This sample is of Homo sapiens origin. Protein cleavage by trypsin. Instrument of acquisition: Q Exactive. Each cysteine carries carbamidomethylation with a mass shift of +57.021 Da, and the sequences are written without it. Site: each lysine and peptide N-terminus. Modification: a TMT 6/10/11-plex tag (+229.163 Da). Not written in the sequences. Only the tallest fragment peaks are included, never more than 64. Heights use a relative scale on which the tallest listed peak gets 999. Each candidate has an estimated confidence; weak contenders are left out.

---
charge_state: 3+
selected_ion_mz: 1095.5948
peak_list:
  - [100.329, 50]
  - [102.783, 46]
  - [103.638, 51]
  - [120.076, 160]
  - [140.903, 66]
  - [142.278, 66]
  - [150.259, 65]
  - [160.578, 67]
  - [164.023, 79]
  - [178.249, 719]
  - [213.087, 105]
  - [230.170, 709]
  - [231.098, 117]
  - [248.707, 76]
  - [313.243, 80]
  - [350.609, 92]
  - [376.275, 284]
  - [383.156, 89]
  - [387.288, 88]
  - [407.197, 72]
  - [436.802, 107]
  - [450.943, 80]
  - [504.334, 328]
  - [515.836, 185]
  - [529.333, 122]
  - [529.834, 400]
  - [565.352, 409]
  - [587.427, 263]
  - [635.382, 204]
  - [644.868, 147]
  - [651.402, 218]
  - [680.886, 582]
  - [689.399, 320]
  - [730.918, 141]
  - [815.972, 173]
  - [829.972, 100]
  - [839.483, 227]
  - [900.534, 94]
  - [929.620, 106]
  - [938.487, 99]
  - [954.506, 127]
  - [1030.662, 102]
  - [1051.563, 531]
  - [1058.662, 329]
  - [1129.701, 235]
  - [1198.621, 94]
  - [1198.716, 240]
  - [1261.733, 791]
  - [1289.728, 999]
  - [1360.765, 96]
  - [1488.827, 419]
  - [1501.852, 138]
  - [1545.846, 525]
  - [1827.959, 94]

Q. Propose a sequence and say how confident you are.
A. KLTAGEACAQGLVTEVFPDSTFQK
ID confidence: 99%

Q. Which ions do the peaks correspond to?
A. int(PD) (213.09); cleaved tag (230.17); int(TE) (231.10); y1 (376.28); b4^2+ (436.80); y2 (504.33); b6^2+ (529.83); b7^2+ (565.35); b1 (587.43); y3 (651.40); b9^2+ (680.89); b12^2+ (829.97); y5 (839.48); b5 (929.62); y6 (954.51); a6 (1030.66); y7 (1051.56); b6 (1058.66); b7 (1129.70); y8 (1198.62); a8 (1261.73); b8 (1289.73); b9 (1360.77); b10 (1488.83); b11 (1545.85)

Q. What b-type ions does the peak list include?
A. b1, b4, b5, b6, b7, b8, b9, b10, b11 and b12.

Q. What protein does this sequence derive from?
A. Enoyl-CoA delta isomerase 2 (ECI2, O75521), residues 305 to 328.

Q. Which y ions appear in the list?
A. y1, y2, y3, y5, y6, y7 and y8.

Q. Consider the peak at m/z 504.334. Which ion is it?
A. The signal at m/z 504.334 corresponds to y2, namely the last 2 residues (QK), charge 1+.